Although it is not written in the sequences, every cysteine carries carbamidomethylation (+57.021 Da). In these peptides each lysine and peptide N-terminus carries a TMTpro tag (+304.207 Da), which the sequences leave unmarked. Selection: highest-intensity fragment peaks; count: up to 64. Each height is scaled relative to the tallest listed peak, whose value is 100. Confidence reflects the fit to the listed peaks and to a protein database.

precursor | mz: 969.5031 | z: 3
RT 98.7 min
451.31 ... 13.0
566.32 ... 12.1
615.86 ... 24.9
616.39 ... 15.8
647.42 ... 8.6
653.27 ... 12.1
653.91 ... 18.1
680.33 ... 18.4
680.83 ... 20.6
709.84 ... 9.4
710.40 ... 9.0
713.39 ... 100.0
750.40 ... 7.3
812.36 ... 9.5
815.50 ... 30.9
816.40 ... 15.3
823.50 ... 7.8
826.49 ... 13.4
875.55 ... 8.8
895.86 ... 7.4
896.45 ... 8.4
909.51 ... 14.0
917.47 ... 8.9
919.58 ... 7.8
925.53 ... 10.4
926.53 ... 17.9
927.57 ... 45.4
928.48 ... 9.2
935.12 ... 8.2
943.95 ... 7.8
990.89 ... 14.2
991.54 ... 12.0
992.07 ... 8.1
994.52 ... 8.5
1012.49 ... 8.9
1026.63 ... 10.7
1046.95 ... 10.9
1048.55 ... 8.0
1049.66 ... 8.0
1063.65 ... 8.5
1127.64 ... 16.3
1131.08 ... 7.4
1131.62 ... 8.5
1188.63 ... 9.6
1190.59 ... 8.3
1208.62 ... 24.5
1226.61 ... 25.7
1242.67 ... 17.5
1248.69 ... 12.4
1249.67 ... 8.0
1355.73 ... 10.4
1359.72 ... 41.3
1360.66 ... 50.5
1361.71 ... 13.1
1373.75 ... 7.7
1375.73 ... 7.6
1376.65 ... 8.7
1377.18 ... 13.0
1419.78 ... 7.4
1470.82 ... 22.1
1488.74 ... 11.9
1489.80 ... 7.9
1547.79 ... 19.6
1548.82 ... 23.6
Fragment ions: 1359.72 is y12, 815.50 is y7, 680.83 is y12++, 1547.79 is b12, 816.40 is y7 iso1, 1248.69 is b9, 1488.74 is y13, 1046.95 is b17++, 1188.63 is y10-NH3, 1131.62 is b8-H2O, 994.52 is y18++, 1048.55 is b7, 1249.67 is b9 iso1, 1489.80 is y13 iso1, 919.58 is b6
Ranking:
1. TDDIGLETVGLEPGSW(+3.99)LPVDESLR (40%)

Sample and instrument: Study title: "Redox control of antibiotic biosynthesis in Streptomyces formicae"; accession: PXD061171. Sample origin: Streptomyces formicae. Experimental condition: material: whole-cell biomass; medium: SFM agar; time: 5 days growth. Peptides were generated by digestion with trypsin. Precursors were fragmented using CID; instrument: Orbitrap Eclipse. Expect fragment mass errors of up to 0.5 m/z.